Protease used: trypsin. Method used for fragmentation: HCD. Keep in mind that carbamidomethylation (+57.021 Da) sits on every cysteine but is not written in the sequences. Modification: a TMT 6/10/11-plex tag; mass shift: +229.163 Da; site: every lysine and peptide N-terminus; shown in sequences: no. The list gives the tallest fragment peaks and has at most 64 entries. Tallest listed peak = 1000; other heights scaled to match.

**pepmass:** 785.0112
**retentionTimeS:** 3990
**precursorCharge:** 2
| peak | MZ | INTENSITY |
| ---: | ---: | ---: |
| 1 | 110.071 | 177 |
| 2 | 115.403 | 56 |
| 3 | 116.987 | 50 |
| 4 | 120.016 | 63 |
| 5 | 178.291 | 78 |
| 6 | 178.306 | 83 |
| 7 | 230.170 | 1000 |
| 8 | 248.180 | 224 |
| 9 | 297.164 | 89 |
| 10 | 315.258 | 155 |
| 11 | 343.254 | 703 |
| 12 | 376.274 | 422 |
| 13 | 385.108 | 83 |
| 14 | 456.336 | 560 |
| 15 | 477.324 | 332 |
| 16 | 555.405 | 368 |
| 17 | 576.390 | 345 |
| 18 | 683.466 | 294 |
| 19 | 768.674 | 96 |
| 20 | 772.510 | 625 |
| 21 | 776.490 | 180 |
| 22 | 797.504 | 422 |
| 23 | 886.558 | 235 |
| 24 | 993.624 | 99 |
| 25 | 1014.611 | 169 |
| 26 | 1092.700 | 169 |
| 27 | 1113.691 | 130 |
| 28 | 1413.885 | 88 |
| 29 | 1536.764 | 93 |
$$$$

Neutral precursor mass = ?
1568.008 Da [(m/z − 1.00728) × 2].

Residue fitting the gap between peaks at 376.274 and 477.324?
The observed gap, 101.050, agrees with the residue mass of threonine (T), 101.048.

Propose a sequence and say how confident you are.
LIVQNPVVTK
Match confidence: confident

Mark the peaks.
y1 at 376.274, y2 at 477.324, y3 at 576.390, y5 at 772.510, y6 at 886.558, y7 at 1014.611, y8 at 1113.691, b1 at 343.254, b2 at 456.336, b3 at 555.405, b4 at 683.466, b5 at 797.504, b7 at 993.624, b8 at 1092.700, a1 at 315.258, parent-NH3++ at 776.490, whole tag at 230.170

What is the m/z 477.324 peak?
The ion at m/z 477.324 is y2, corresponding to the last 2 residues (TK), charge 1+.